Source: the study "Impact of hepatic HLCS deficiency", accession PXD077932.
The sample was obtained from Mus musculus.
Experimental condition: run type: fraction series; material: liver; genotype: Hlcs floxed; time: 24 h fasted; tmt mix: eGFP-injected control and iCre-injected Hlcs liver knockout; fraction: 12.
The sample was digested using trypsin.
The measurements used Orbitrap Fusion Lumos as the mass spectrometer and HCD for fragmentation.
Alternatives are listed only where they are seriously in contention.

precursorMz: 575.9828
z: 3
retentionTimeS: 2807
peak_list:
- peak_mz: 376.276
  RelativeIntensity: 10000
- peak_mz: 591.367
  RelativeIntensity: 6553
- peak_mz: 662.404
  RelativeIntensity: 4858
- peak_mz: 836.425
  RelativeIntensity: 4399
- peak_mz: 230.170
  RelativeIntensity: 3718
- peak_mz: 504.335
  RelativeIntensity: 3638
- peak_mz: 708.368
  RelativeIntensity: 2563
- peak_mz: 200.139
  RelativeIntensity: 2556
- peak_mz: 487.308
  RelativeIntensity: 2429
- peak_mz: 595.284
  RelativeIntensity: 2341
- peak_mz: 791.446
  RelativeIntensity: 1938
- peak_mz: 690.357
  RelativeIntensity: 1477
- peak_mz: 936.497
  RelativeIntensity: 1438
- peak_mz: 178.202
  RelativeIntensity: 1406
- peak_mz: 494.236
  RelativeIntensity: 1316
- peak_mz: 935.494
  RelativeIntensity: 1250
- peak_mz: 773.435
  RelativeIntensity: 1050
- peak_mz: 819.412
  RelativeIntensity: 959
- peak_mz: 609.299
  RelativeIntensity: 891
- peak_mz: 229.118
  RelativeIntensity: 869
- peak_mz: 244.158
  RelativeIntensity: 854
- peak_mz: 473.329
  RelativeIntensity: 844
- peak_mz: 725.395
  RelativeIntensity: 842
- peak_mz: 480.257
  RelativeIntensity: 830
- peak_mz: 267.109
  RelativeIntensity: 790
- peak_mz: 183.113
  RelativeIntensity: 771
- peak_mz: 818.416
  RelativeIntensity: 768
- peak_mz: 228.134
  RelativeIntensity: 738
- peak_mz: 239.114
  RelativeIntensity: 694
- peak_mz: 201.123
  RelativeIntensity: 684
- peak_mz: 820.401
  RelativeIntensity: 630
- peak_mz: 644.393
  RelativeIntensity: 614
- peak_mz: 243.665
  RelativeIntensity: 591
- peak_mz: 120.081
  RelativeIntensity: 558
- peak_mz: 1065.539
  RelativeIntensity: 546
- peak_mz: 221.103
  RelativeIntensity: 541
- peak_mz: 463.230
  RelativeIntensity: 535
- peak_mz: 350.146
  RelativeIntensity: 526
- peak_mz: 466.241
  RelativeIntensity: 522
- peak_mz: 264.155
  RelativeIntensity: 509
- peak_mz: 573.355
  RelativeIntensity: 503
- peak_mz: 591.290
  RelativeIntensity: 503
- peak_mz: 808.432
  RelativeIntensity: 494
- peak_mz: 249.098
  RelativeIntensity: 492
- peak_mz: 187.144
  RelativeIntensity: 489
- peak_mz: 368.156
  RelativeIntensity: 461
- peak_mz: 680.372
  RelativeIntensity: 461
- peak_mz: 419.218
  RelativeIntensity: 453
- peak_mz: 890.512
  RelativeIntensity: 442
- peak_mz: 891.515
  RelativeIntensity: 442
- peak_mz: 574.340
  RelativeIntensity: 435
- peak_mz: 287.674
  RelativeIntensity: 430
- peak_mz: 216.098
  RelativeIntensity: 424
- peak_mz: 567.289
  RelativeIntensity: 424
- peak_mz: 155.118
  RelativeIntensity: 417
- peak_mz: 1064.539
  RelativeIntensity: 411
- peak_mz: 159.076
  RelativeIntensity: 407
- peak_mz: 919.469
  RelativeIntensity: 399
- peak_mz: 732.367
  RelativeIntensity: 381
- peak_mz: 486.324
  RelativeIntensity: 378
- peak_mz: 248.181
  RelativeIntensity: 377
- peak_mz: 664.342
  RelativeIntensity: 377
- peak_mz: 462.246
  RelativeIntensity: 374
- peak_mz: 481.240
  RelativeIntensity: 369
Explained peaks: y1 +K[TMT6plex] 376.276, y2 +Q 504.335, y3 +S 591.367, y4 +A 662.404, y5 +E 791.446, y6 +V 890.512, b2 +NI 228.134, b4 +EH 494.236, b5 +T 595.284, b6 +L 708.368, b7 +Q 836.425, b8 +V 935.494, b9 +E 1064.539, y2-H2O 486.324, y2-NH3 487.308, y2-NH3++ 244.158, y3-H2O 573.355, y3-NH3 574.340, y3-NH3++ 287.674, y4-H2O 644.393, y5-H2O 773.435, b6-H2O 690.357, b7-H2O 818.416, a2 200.139, a4 466.241, a5 567.289, a6 680.372, a7 808.432, int(AS) 159.076, int(VE-CO) 201.123, int(SQ) 216.098, int(HT-H2O) 221.103, int(VE) 229.118, int(HT) 239.114, int(EH-H2O) 249.098, int(EH) 267.109, int(EHT-H2O) 350.146, int(EHT) 368.156, int(HTLQ) 480.257, int(IEHT) 481.240, intact tag 230.170, y6 iso1 891.515, b8 iso1 936.497, b9 iso1 1065.539
ID: NIEHTLQVEASQK[TMT6plex] - secure, 99%
Elemental formula: C71[13C]4H125N20[15N]O25; Monoisotopic mass: 1724.9260 Da; Share of listed intensity explained: 84%; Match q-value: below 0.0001; Order taken from the database: N1-I2, E3-H4